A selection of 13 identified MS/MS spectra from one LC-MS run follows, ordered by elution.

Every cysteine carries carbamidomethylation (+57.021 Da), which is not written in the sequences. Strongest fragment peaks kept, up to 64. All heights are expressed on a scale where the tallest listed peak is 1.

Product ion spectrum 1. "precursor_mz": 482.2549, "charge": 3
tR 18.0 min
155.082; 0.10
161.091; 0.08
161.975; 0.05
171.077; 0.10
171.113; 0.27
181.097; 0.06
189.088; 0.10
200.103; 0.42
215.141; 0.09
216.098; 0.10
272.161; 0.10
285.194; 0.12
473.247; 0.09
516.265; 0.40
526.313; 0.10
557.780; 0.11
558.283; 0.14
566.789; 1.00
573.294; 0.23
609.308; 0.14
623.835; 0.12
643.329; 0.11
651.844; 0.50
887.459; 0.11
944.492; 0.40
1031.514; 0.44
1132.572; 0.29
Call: AAGITSGSARPNSQK
Estimated confidence: 99%
Other contenders: none found
Chemical formula: C58H101N21O22
Calculated monoisotopic mass: 1443.7430 Da
Matched intensity: 87%
Measured neutral mass: 1443.743 Da
Order not shown by the fragments: S8-R10, P11-K15
Labelled peaks:
int(TS-CO) 161.091
int(TS-H2O) 171.077
int(GI) 171.113
int(TS) 189.088
b_3 200.103
int(IT) 215.141
int(SQ) 216.098
int(GIT) 272.161
y_10²⁺ 516.265
y_11-H2O²⁺ 557.780
b_7 558.283
y_11²⁺ 566.789
y_5 573.294
y_13-NH3²⁺ 643.329
y_13²⁺ 651.844
y_8 887.459
y_9 944.492
y_10 1031.514
y_11 1132.572

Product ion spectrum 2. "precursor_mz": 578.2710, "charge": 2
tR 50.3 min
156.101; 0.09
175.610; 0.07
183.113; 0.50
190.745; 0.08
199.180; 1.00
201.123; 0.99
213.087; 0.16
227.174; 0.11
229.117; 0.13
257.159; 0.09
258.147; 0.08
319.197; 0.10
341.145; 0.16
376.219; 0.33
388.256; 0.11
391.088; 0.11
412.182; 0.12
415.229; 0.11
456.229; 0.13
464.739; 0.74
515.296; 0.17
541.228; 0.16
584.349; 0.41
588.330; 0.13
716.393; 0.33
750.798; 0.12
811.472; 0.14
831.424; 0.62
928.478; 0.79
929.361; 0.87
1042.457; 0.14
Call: IIDDCYGTAK
Estimated confidence: 90%
Other contenders: none found
Chemical formula: C49H78N12O18S
Calculated monoisotopic mass: 1154.5278 Da
Matched intensity: 40%
Measured neutral mass: 1154.527 Da
Order not shown by the fragments: D3-Y6, T8-K10
Labelled peaks:
a_2 199.180
y_2-NH3 201.123
b_2 227.174
y_3 319.197
y_4 376.219
int(DDC) 391.088
y_8 929.361
y_9 1042.457
Probably co-isolated: EVPDQAELQK, charge 2, m/z 578.80; its peaks: b_2 229.117, y_3 388.256, y_5 588.330, y_6 716.393, y_7 831.424, y_8 928.478

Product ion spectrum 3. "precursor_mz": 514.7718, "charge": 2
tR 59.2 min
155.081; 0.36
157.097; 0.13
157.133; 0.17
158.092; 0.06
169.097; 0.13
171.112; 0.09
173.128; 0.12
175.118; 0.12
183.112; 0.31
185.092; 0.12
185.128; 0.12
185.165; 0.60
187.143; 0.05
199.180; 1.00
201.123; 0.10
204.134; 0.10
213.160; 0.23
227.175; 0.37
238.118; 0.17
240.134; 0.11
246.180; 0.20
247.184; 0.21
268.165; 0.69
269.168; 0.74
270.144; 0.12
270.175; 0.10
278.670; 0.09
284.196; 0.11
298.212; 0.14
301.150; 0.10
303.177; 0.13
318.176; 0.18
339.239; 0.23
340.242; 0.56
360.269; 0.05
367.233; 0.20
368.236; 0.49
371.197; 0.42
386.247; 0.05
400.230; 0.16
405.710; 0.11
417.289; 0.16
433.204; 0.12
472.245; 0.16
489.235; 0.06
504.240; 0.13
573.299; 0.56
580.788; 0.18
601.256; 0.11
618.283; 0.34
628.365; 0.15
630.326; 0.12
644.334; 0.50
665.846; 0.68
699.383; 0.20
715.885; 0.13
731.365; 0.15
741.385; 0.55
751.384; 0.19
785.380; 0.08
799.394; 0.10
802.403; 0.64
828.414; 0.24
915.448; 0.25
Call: ISEPLADAGR
Estimated confidence: 90%
Other contenders: none found
Chemical formula: C43H73N13O16
Calculated monoisotopic mass: 1027.5298 Da
Matched intensity: 11%
Measured neutral mass: 1027.529 Da
Order not shown by the fragments: P4-L5, A6-D7, A8-G9
Labelled peaks:
y_1-NH3 158.092
a_2 173.128
y_1 175.118
b_2-H2O 183.112
b_2 201.123
y_3 303.177
y_8-H2O²⁺ 405.710
y_5 489.235
y_7 699.383
y_8 828.414
y_9 915.448
Probably co-isolated: LIAINADNGK, charge 2, m/z 514.79; its peaks: y_2 204.134, b_2 227.175, b_3 298.212, y_3 318.176, y_4 433.204, y_5 504.240, y_6 618.283, y_7 731.365, y_8 802.403

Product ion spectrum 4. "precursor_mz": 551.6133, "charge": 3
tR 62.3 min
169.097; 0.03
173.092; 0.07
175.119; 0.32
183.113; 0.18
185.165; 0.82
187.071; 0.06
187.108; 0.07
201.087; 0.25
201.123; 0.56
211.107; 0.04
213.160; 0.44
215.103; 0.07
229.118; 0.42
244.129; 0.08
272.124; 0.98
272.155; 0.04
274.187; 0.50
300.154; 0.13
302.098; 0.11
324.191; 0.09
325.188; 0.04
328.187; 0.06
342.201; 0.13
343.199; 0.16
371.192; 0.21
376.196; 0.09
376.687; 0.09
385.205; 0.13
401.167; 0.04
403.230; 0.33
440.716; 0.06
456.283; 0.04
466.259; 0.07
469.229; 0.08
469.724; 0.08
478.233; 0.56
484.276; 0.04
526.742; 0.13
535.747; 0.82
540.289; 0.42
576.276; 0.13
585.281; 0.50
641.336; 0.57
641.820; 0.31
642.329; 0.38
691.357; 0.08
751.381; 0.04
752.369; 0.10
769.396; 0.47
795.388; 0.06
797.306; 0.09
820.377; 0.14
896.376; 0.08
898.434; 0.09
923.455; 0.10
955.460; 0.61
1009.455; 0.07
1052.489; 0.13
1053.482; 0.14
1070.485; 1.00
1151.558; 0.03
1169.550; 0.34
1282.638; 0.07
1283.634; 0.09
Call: AAEVLVDGEQTHEVR
Estimated confidence: 99%
Other contenders: none found
Chemical formula: C69H113N21O26
Calculated monoisotopic mass: 1651.8166 Da
Matched intensity: 89%
Measured neutral mass: 1651.818 Da
Order not shown by the fragments: A1-E3
Labelled peaks:
int(AE-CO) 173.092
y_1 175.119
int(VL-CO) 185.165
int(GE) 187.071
int(VD-CO) 187.108
int(AE) 201.087
int(EV-CO) 201.123
int(EV-H2O) 211.107
int(VL) 213.160
int(VD) 215.103
int(EV) 229.118
a_3 244.129
b_3 272.124
y_2 274.187
int(AEV) 300.154
int(DGE) 302.098
int(EVL-H2O) 324.191
int(LVD) 328.187
int(EVL) 342.201
a_4 343.199
b_4 371.192
y_6-H2O²⁺ 376.196
y_6-NH3²⁺ 376.687
y_6²⁺ 385.205
int(VDGE) 401.167
y_3 403.230
y_7-H2O²⁺ 440.716
a_5 456.283
y_8-H2O²⁺ 469.229
y_8-NH3²⁺ 469.724
y_8²⁺ 478.233
b_5 484.276
y_9-H2O²⁺ 526.742
y_9²⁺ 535.747
y_4 540.289
y_10-H2O²⁺ 576.276
y_10²⁺ 585.281
y_5 641.336
y_11²⁺ 641.820
y_12²⁺ 691.357
y_6-H2O 751.381
y_6-NH3 752.369
y_6 769.396
y_7 898.434
y_8 955.460
y_9 1070.485
y_10 1169.550
y_11 1282.638
y_11 isotope 1283.634

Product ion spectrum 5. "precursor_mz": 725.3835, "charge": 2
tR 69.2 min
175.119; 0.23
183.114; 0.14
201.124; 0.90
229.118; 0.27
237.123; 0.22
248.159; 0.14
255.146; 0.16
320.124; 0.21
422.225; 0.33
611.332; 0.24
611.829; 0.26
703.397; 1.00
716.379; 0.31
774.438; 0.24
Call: EVFGDKAPAISSTK
Estimated confidence: 90%
Other contenders: none found
Chemical formula: C64H104N16O22
Calculated monoisotopic mass: 1448.7511 Da
Matched intensity: 84%
Measured neutral mass: 1448.752 Da
Order not shown by the fragments: E1-V2, F3-K6, P8-I10, T13-K14
Labelled peaks:
a_2 201.124
b_2 229.118
y_2 248.159
int(FGD) 320.124
y_4 422.225
y_12²⁺ 611.332
y_12²⁺ isotope 611.829
y_7 703.397
parent-H2O²⁺ 716.379
y_8 774.438

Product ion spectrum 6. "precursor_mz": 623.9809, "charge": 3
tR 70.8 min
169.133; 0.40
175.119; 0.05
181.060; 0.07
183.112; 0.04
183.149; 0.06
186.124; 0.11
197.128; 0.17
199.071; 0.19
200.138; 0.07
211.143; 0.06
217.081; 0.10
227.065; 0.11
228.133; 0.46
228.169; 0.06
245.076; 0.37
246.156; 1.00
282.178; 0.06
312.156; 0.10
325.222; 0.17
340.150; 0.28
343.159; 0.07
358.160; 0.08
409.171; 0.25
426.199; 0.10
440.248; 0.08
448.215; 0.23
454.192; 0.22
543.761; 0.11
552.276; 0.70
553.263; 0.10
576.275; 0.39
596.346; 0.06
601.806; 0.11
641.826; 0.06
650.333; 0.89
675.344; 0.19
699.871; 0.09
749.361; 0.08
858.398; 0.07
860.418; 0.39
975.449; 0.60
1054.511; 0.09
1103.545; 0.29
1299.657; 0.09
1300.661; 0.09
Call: EDLNVPVKDGQVQSDAR
Estimated confidence: 99%
Other contenders: none found
Chemical formula: C77H128N24O30
Calculated monoisotopic mass: 1868.9228 Da
Matched intensity: 86%
Measured neutral mass: 1868.921 Da
Order not shown by the fragments: E1-D2, G10-Q11, S14-D15
Labelled peaks:
int(VP-CO) 169.133
y_1 175.119
int(VP) 197.128
int(LN-CO) 200.138
a_2 217.081
b_2-H2O 227.065
int(LN) 228.133
int(VK) 228.169
b_2 245.076
y_2 246.156
int(PVK) 325.222
b_3-H2O 340.150
int(DLN) 343.159
b_3 358.160
int(PVKD) 440.248
y_4 448.215
b_4-H2O 454.192
y_10-NH3²⁺ 543.761
y_10²⁺ 552.276
b_5-H2O 553.263
y_5 576.275
y_11²⁺ 601.806
y_12-NH3²⁺ 641.826
y_12²⁺ 650.333
y_6 675.344
y_13²⁺ 699.871
y_8 860.418
y_9 975.449
y_10 1103.545
y_12 1299.657
y_12 isotope 1300.661

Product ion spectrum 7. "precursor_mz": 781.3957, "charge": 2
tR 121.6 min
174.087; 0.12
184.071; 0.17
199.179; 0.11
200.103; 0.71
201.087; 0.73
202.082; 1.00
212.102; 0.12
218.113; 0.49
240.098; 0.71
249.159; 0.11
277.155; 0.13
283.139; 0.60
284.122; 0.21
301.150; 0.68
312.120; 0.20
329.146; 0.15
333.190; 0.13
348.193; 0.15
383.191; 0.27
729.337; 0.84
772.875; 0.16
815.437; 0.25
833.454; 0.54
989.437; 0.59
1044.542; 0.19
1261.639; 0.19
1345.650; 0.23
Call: NSVSGFKLPEGVEQA
Estimated confidence: 90%
Other contenders: none found
Chemical formula: C68H108N18O24
Calculated monoisotopic mass: 1560.7784 Da
Matched intensity: 74%
Measured neutral mass: 1560.777 Da
Order not shown by the fragments: N1-S2, S4-L8, P9-E13, Q14-A15
Labelled peaks:
a_2 174.087
b_2-H2O 184.071
y_2-H2O 200.103
y_2-NH3 201.087
b_2 202.082
y_2 218.113
b_3-H2O 283.139
b_3-NH3 284.122
b_3 301.150
y_3-H2O 329.146
int(GFK) 333.190
int(PEGV) 383.191
y_7 729.337
parent-NH3²⁺ 772.875
b_8-H2O 815.437
b_8 833.454
y_12 1261.639

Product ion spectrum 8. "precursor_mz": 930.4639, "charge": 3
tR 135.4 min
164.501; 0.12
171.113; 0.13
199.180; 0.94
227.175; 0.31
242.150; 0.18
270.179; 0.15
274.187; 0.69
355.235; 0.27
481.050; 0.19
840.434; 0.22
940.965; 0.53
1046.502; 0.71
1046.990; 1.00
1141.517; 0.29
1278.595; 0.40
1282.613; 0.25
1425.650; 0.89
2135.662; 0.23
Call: IIAGLETPDAGNIVFHGEDVSQHDVR
Estimated confidence: 90%
Other contenders: none found
Chemical formula: C121H189N35O41
Calculated monoisotopic mass: 2788.3780 Da
Matched intensity: 67%
Measured neutral mass: 2788.370 Da
Order not shown by the fragments: A3-G4, L5-T7, P8-V14, G17-D19, V20-D24, V25-R26
Labelled peaks:
int(GL) 171.113
a_2 199.180
b_2 227.175
int(IAG) 242.150
y_2 274.187
b_4 355.235
y_7 840.434
y_19²⁺ 1046.502
y_10 1141.517
y_11 1278.595
y_12 1425.650

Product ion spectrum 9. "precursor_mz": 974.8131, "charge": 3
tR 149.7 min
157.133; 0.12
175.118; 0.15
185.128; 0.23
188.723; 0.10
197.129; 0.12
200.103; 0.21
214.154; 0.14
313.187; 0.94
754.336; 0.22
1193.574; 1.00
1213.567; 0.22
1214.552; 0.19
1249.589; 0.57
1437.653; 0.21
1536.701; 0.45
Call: IAQIAFYGGQSHLVEDPTQIYAESER
Estimated confidence: 90%
Other contenders: none found
Chemical formula: C130H196N34O43
Calculated monoisotopic mass: 2921.4196 Da
Matched intensity: 77%
Measured neutral mass: 2921.417 Da
Order not shown by the fragments: I1-A2, I4-A5, F6-L13, E15-D16, P17-I20, Y21-E25
Labelled peaks:
a_2 157.133
y_1 175.118
b_2 185.128
int(AQ) 200.103
b_3 313.187
y_6 754.336
y_10 1193.574
y_21²⁺ 1213.567
y_12 1437.653
y_13 1536.701

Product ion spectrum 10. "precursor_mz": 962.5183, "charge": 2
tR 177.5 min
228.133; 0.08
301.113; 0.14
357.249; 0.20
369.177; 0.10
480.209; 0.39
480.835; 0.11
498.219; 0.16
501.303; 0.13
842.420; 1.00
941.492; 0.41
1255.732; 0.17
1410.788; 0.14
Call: QGDLTLELLVPEDGSPLK
Estimated confidence: 90%
Other contenders: none found
Chemical formula: C85H142N20O30
Calculated monoisotopic mass: 1923.0201 Da
Matched intensity: 67%
Measured neutral mass: 1923.022 Da
Order not shown by the fragments: Q1-D3, L4-L9, P11-D13, G14-S15, P16-K18
Labelled peaks:
b_3 301.113
y_3 357.249
b_5-NH3 498.219
y_5 501.303
y_8 842.420
y_9 941.492

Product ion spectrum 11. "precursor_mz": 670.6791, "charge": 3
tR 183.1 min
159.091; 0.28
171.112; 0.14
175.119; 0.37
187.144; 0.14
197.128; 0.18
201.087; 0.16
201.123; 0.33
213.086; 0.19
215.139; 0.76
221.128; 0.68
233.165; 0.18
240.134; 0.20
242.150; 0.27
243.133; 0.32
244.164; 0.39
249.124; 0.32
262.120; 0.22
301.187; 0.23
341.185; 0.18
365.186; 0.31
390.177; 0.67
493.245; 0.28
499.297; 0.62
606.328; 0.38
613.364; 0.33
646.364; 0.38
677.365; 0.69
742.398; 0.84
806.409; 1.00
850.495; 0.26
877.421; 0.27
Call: FNQIGSLTETLEAIQM(ox)AK
Estimated confidence: 90%
Other contenders: none found
Chemical formula: C87H144N22O30S
Calculated monoisotopic mass: 2009.0139 Da
Matched intensity: 55%
Measured neutral mass: 2009.015 Da
Order not shown by the fragments: F1-N2, I4-L11, M16-K18
Labelled peaks:
int(IG) 171.112
int(LT-CO) 187.144
int(LT-H2O) 197.128
int(EA) 201.087
y_2-NH3 201.123
int(LT) 215.139
int(QI) 242.150
int(LE) 243.133
b_2 262.120
y_3-CH4SO 301.187
y_3 365.186
b_3 390.177
y_4 493.245
y_5 606.328
y_6-CH4SO 613.364
y_6 677.365
y_7 806.409

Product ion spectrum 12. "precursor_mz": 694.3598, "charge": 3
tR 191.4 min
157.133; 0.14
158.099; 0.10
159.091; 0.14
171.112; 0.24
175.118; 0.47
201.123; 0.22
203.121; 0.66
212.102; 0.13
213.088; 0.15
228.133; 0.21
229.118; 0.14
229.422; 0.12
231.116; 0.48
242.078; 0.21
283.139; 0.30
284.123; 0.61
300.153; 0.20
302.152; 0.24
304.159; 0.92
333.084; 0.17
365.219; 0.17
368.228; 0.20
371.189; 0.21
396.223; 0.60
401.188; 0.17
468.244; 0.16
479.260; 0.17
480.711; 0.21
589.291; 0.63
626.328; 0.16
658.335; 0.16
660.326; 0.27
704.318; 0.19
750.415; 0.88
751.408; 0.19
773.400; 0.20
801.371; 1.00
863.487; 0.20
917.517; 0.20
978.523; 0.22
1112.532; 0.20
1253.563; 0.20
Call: MVFPGGALIGCDLGTLNFAK
Estimated confidence: 90%
Other contenders: none found
Chemical formula: C94H149N23O26S2
Calculated monoisotopic mass: 2080.0486 Da
Matched intensity: 39%
Measured neutral mass: 2080.058 Da
Order not shown by the fragments: M1-V2, F3-A7, I9-C11, G14-L16, F18-K20
Labelled peaks:
y_2-NH3 201.123
a_2 203.121
int(PGG) 212.102
b_2 231.116
int(PGGA) 283.139
int(FPG) 302.152
int(GCD) 333.084
y_3 365.219
int(PGGAL) 396.223
y_4 479.260
b_7 660.326
y_7 750.415
b_8 773.400
y_8 863.487
y_9 978.523

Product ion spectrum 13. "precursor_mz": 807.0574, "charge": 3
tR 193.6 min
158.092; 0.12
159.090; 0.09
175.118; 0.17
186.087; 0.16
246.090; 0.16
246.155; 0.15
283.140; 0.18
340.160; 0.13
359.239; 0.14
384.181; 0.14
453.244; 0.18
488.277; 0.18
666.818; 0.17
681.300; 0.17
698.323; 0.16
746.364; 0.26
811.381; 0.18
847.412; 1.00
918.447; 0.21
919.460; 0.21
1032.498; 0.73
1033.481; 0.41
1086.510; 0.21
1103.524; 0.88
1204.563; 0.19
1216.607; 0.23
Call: MNPGQGISAAEFIANATEEEIAR
Estimated confidence: 99%
Other contenders: none found
Chemical formula: C102H163N29O37S
Calculated monoisotopic mass: 2418.1485 Da
Matched intensity: 79%
Measured neutral mass: 2418.150 Da
Order not shown by the fragments: M1-N2, P3-I7, S8-F12
Labelled peaks:
y_1-NH3 158.092
y_1 175.118
int(GQ) 186.087
b_2 246.090
y_2 246.155
int(PGQ) 283.140
int(PGQG) 340.160
y_3 359.239
int(PGQGI) 453.244
y_4 488.277
b_7-NH3 681.300
b_7 698.323
y_6 746.364
y_7 847.412
y_8 918.447
y_9 1032.498
y_10-NH3 1086.510
y_10 1103.524
y_11 1216.607

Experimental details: Sample from Pseudomonas aeruginosa PAO1. Proteomic study of how zinc availability affects Pseudomonas aeruginosa, comparing cultures grown in M9 minimal medium with or without 14.2 µM added Zn2+. Strain MPAO1 and a cntM knockout unable to make the zinc-complexing metabolite pseudopaline were used, with biological triplicates analysed by both DDA and DIA. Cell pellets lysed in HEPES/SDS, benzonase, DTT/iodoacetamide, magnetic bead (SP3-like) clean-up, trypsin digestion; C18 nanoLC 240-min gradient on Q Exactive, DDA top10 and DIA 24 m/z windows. Recorded for this sample: material: cells; medium: M9 minimal medium; time: 16 h (mid-log phase). enzyme=trypsin. Measured on Q Exactive.